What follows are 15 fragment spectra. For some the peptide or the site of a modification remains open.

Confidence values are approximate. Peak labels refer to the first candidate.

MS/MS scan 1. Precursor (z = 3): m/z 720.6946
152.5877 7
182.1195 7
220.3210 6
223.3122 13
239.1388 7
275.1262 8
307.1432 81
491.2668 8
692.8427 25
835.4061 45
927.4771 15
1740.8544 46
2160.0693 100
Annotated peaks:
  307.1432 y2 +C(cam)K
  491.2668 y4 +AI
  692.8427 b12^2+
  835.4061 b15^2+ +VAD
  1740.8544 b16 +A
  927.4771 b17^2+ +I
  2160.0693 parent
Match: IRSEIVRADNDDVADAIC(cam)K
Est. probability: 0.60

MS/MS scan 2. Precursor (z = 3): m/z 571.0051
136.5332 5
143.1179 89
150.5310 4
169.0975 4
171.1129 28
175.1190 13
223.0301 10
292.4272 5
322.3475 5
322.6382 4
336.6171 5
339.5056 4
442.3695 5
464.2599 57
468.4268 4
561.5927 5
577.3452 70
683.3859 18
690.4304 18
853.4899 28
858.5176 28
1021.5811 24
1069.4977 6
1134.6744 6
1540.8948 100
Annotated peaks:
  175.1190 y1 +R
  464.2599 y4 +AAF
  577.3452 y5 +L
  690.4304 y6 +I
  858.5176 y8 +PA
  1540.8948 y14
  171.1129 b2 +AV
  853.4899 b8
  1021.5811 b10 +PA
  143.1179 a2
  169.0975 int. PA
Match: AVANIRLDPAILAAFR
Est. probability: 0.90
Bond coverage: 6 of 15
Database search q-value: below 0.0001

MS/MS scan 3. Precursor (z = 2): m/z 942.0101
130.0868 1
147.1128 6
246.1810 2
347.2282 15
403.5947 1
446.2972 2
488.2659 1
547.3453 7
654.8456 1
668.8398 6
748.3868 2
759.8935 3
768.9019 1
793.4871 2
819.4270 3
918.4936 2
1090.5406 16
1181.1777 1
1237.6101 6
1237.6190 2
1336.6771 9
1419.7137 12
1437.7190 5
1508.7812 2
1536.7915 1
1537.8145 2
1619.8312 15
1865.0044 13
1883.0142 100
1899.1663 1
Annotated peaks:
  147.1128 y1 +K
  246.1810 y2 +V
  347.2282 y3 +T
  446.2972 y4 +V
  547.3453 y5 +T
  793.4871 y7 +FV
  748.3868 b7
  819.4270 b8 +A
  918.4936 b9 +V
  488.2659 b10^2+ +G
  1090.5406 b11 +D
  1237.6101 b12 +F
  1336.6771 b13 +V
  668.8398 b13^2+
  1437.7190 b14 +T
  1536.7915 b15 +V
  768.9019 b15^2+
  130.0868 y1-NH3
  1419.7137 b14-H2O
  759.8935 b15-H2O^2+
  1619.8312 b16-H2O
  1883.0142 parent
Match: HSRQPAAAVGDFVTVTVK
Est. probability: 0.99
Bond coverage: 11 of 17
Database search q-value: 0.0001

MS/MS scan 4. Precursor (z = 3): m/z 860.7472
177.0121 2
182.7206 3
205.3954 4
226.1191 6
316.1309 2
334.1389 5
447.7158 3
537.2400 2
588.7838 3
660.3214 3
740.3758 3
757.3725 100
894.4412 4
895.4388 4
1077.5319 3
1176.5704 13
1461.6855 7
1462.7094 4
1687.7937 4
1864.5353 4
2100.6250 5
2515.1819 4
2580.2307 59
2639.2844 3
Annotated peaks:
  660.3214 y6
  757.3725 y7 +P
  894.4412 y8 +H
  447.7158 y8^2+
  1176.5704 y11 +GPQ
  588.7838 y11^2+
  1461.6855 b13
  2580.2307 parent
  226.1191 int. PQ
  895.4388 y8 isotope
Match: ETEEDRLMTLSVGPQHPGSGHFR
Est. probability: 0.60

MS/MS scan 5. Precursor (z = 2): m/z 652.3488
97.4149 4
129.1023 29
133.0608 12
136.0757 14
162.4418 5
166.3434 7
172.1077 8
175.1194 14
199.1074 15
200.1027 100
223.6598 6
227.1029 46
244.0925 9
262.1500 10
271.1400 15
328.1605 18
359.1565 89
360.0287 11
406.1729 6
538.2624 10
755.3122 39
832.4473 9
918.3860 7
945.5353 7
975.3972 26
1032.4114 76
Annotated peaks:
  133.0608 y1 +N
  359.1565 y3 +PE
  832.4473 b8
  945.5353 b9 +I
  244.0925 y2-H2O
Match: KLFTGEGVIPEN
Est. probability: 0.90
Bond coverage: 3 of 11
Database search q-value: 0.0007

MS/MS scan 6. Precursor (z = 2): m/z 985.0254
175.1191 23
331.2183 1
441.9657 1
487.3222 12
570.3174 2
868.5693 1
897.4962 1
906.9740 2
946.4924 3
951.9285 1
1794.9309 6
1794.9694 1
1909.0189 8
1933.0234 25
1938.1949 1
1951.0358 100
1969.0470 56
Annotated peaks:
  175.1191 y1 +R
  331.2183 y2 +R
  487.3222 y3 +R
  1794.9309 b17
  897.4962 y7-H2O
  570.3174 y9-H2O^2+
  1969.0470 parent
Match: ATLVGTGPDLEDVVDRRR
Est. probability: 0.60

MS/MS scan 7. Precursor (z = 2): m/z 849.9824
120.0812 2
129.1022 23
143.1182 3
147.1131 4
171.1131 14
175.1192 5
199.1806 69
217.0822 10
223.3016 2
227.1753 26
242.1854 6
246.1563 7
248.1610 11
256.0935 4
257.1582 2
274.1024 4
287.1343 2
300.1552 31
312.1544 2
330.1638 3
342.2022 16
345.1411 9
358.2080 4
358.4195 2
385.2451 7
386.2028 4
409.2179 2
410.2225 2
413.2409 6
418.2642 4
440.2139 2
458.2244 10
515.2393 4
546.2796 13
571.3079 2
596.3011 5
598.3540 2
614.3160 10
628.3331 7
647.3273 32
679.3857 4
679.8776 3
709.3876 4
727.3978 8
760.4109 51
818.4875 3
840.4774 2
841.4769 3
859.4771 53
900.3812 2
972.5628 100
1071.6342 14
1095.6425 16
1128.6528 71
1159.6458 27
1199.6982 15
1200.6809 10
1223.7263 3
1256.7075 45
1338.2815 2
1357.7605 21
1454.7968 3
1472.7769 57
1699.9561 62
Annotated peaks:
  175.1192 y1 +R
  246.1563 y2 +A
  409.2179 y3 +Y
  546.2796 y4 +H
  647.3273 y5 +T
  760.4109 y6 +I
  859.4771 y7 +V
  972.5628 y8 +L
  1071.6342 y9 +V
  1128.6528 y10 +G
  1199.6982 y11 +A
  1256.7075 y12 +G
  1357.7605 y13 +T
  679.3857 y13^2+
  1472.7769 y14 +D
  227.1753 b2 +LI
  342.2022 b3 +D
  571.3079 b6 +TGA
  628.3331 b7 +G
  727.3978 b8 +V
  840.4774 b9 +L
  709.3876 b8-H2O
  199.1806 a2
  841.4769 parent-NH3^2+
  217.0822 int. DT
  256.0935 int. DTG-H2O
  274.1024 int. DTG
  287.1343 int. TGAG
  312.1544 int. IDT-H2O
  330.1638 int. IDT
  345.1411 int. DTGA
Match: LIDTGAGVLVITHYAR
Est. probability: 0.99
Bond coverage: 14 of 15
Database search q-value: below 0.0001

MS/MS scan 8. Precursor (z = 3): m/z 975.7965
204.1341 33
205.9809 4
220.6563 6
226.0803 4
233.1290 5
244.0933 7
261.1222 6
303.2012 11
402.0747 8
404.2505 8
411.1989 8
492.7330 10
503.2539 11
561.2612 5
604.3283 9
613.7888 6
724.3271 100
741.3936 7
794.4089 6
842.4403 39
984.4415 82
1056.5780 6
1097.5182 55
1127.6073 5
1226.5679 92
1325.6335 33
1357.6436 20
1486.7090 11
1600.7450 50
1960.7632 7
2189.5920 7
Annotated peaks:
  204.1341 y2 +GK
  303.2012 y3 +V
  404.2505 y4 +T
  604.3283 y6 +EA
  741.3936 y7 +H
  842.4403 y8 +T
  1056.5780 y10 +TI
  1127.6073 y11 +A
  1357.6436 y13 +DD
  1486.7090 y14 +E
  1600.7450 y15 +N
  561.2612 b5
  724.3271 b6 +Y
  411.1989 b7^2+ +P
  984.4415 b8 +Y
  492.7330 b8^2+
  1097.5182 b9 +I
  1226.5679 b10 +E
  613.7888 b10^2+
  1325.6335 b11 +V
  226.0803 int. NE-H2O
  233.1290 int. YP-CO
  244.0933 int. NE
  261.1222 int. YP
  503.2539 int. PYIE
Match: SRTDTYPYIEVNEDDATITHEATVGK
Est. probability: 0.99
Bond coverage: 17 of 25
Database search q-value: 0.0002

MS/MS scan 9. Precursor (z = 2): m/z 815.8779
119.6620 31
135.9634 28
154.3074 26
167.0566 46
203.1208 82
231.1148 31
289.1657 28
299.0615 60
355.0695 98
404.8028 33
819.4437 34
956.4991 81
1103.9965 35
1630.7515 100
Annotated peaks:
  819.4437 y7
  956.4991 y8 +H
  231.1148 b2 +MV
  203.1208 a2
  1630.7515 parent
Match: MVEDEAHTSNLTQR
Est. probability: 0.60

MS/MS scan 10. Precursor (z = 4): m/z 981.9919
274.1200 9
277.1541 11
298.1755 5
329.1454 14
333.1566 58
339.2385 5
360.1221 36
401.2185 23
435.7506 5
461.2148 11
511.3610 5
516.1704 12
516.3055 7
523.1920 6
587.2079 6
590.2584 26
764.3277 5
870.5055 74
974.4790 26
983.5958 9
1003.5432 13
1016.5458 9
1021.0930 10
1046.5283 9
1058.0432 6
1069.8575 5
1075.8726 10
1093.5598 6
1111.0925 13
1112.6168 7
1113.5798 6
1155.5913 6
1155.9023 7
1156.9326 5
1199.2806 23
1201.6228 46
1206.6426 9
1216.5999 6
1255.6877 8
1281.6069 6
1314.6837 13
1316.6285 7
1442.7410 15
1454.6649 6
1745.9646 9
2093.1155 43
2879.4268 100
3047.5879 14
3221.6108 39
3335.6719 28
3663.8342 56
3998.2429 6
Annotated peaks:
  401.2185 y10^3+
  1745.9646 y15
  1003.5432 y17^2+ +FI
  2093.1155 y18 +S
  1111.0925 y19^2+ +Q
  2879.4268 y24
  3335.6719 y29
  1155.5913 y30^3+ +E
  333.1566 b3 +NFA
  461.2148 b4 +Q
  590.2584 b5 +E
  1046.5283 b10
  3663.8342 b32
  329.1454 int. AQE
Match: NFAQEISGAKPEWDMQSFIDTTVKEIREQVGKDK
Est. probability: 0.90
Bond coverage: 10 of 33
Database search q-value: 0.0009

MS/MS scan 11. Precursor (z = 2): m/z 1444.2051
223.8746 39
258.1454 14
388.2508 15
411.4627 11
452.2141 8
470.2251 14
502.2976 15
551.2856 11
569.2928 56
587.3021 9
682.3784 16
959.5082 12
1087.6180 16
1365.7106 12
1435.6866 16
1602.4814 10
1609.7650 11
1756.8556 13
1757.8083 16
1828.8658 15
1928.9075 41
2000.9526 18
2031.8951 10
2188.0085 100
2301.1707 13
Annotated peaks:
  388.2508 y3 +LQK
  502.2976 y4 +N
  959.5082 y8
  1087.6180 y9 +K
  1365.7106 y11 +YD
  1609.7650 y13 +ED
  1756.8556 y14 +F
  2188.0085 y19
  587.3021 b6
  1928.9075 b18
  258.1454 y2-NH3
  470.2251 b5-H2O
  569.2928 b6-H2O
  682.3784 b7-H2O
  1435.6866 parent-NH3^2+
Match: ESGLTVLGMATAFEDYDKNTLENLQK
Est. probability: 0.90
Bond coverage: 9 of 25
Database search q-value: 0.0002

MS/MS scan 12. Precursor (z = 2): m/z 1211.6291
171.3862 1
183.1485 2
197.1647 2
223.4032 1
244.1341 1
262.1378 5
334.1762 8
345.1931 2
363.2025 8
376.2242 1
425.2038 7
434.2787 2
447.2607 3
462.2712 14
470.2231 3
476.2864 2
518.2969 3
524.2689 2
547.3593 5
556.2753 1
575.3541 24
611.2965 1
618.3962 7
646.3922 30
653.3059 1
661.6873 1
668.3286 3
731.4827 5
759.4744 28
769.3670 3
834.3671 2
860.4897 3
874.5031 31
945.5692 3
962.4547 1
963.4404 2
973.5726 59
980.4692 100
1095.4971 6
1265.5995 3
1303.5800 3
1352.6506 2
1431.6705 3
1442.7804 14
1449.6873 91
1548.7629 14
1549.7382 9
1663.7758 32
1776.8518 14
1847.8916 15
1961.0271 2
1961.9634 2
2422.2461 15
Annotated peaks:
  262.1378 y2 +DK
  425.2038 y3 +Y
  524.2689 y4 +V
  611.2965 y5 +S
  668.3286 y6 +G
  769.3670 y7 +T
  980.4692 y9 +PN
  1095.4971 y10 +D
  1265.5995 y12 +GL
  1352.6506 y13 +S
  1449.6873 y14 +P
  1548.7629 y15 +V
  1663.7758 y16 +D
  1776.8518 y17 +I
  1847.8916 y18 +A
  363.2025 b3 +KAY
  462.2712 b4 +V
  575.3541 b5 +L
  646.3922 b6 +A
  759.4744 b7 +I
  874.5031 b8 +D
  973.5726 b9 +V
  1442.7804 b14
  962.4547 y9-H2O
  963.4404 y9-NH3
  1431.6705 y14-H2O
  345.1931 b3-H2O
  434.2787 a4
  547.3593 a5
  618.3962 a6
  731.4827 a7
  2422.2461 parent
  334.1762 int. AYV
  376.2242 int. YVL
  447.2607 int. AYVL
  470.2231 int. PSGLD
  556.2753 int. PNTGSV
Match: KAYVLAIDVPSGLDPNTGSVYDK
Est. probability: 0.99
Bond coverage: 17 of 22
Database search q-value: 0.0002

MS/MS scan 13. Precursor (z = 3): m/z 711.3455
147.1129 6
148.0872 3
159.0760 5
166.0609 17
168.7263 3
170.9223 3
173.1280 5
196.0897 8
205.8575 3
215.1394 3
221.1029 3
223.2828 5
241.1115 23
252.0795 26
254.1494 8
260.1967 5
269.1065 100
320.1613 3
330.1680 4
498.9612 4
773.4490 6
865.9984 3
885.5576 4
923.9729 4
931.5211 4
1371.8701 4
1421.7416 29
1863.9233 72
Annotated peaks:
  147.1129 y1 +K
  260.1967 y2 +I
  1863.9233 y15
  269.1065 b2 +MH
  241.1115 a2
Match: MHPQDNRYPEYIAEQIK
Est. probability: 0.60

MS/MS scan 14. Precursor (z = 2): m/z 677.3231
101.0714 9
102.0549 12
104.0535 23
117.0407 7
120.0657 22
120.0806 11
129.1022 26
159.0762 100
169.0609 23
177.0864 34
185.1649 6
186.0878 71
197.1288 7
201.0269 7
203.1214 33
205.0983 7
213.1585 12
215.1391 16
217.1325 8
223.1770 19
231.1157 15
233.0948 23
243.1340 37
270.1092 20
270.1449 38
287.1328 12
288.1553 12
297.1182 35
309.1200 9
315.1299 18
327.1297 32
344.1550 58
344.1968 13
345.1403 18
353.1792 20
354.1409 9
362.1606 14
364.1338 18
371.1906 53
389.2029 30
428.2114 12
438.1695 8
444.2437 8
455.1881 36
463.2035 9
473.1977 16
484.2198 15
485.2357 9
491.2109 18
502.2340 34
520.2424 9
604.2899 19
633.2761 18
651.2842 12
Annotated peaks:
  120.0657 y1 +T
  177.0864 y2 +G
  491.2109 y5 +EGQ
  604.2899 y6 +I
  288.1553 b3 +SSL
  389.2029 b4 +T
  520.2424 b5 +M
  651.2842 b6 +M
  102.0549 y1-H2O
  159.0762 y2-H2O
  287.1328 y3-H2O
  344.1550 y4-H2O
  345.1403 y4-NH3
  473.1977 y5-H2O
  270.1449 b3-H2O
  371.1906 b4-H2O
  502.2340 b5-H2O
  633.2761 b6-H2O
  185.1649 int. VI-CO
  186.0878 int. GQ
  197.1288 int. LT-H2O
  203.1214 int. MV-CO
  205.0983 int. TM-CO
  213.1585 int. VI
  215.1391 int. LT
  231.1157 int. MV
  233.0948 int. TM
  243.1340 int. IE
  297.1182 int. EGQ-H2O
  315.1299 int. EGQ
  364.1338 int. TMM
  428.2114 int. IEGQ
  463.2035 int. TMMV
  101.0714 Imm-Q
  104.0535 Imm-M
Match: SSLTMMVIEGQGT
Est. probability: 0.99
Bond coverage: 8 of 12
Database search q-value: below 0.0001

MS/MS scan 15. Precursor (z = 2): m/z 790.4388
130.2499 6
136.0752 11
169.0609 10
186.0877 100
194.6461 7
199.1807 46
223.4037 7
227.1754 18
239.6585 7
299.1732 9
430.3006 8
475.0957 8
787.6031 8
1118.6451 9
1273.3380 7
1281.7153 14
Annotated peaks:
  430.3006 y4
  1118.6451 y10
  1281.7153 y11 +Y
  186.0877 b2 +GQ
  299.1732 b3 +I
  169.0609 b2-NH3
  136.0752 Imm-Y
Match: GQIYAEFVLEALVK
Est. probability: 0.90
Bond coverage: 4 of 13
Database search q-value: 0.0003

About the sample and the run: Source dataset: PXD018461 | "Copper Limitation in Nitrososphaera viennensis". Biological source: Nitrososphaera viennensis EN76. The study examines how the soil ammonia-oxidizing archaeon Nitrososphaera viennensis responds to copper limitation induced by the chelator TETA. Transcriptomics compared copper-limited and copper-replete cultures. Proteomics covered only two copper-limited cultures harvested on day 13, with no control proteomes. The proteins were cleaved with trypsin. Instrument: Q Exactive Plus. The peak lists were processed by MaxQuant, which moves fragments of known charge to their 1+ m/z.